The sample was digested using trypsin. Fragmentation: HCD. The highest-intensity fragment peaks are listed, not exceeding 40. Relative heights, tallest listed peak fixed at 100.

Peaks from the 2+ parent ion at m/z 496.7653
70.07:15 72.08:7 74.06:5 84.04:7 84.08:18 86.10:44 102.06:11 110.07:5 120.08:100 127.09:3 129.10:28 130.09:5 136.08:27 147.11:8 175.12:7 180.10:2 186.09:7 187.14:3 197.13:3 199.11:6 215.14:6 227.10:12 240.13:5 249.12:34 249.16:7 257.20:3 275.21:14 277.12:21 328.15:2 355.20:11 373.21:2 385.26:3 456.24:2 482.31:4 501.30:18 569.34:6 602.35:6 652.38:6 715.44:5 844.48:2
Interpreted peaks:
  175.12 y1+ +R
  385.26 y3+ +PI
  482.31 y4+ +P
  569.34 y5+ +S
  652.38 y6-CH4SO+
  249.16 a2+
  70.07 imm. P
  86.10 imm. L/I
  136.08 imm. Y
Ranking:
* YLM(ox)SPPIR (0.98)
Modified residues: oxidation on M3
Theoretical neutral mass: 991.5161 Da
Mass error: -0.0 ppm
Matched intensity: 25%
Backbone bonds with an ion: 4 of 7